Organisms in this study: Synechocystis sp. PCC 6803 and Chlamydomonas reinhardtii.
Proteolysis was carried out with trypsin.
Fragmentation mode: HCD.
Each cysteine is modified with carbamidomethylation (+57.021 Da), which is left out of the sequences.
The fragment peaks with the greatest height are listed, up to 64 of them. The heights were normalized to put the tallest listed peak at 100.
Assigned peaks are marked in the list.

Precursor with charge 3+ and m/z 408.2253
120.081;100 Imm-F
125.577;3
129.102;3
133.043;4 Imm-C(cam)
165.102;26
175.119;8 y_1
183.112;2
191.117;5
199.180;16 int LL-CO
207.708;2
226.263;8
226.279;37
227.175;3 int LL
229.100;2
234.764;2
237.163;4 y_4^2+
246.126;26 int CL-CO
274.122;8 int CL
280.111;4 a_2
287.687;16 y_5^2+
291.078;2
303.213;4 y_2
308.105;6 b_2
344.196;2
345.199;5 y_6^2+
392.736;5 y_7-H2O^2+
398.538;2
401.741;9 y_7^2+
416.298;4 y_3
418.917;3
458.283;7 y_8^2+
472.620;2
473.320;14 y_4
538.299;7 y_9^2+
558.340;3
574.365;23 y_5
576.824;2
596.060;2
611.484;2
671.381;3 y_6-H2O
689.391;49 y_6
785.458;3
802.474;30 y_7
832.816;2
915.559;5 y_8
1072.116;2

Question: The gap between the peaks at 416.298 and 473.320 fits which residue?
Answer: Observed difference: 57.022. Matching residue: glycine (G). Residue mass: 57.021.

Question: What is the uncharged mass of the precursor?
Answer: It is 1221.654 Da, since (m/z − 1.00728) × 3 gives that value.

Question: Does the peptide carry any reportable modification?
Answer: Negative.

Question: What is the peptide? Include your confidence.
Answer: FCLLDTGLKR (confidence 99%)

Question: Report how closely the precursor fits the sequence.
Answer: Against the calculated m/z of 408.2253, the error is +0.1 ppm.

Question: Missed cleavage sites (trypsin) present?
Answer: Missed cleavages: 1; C-terminal to K9.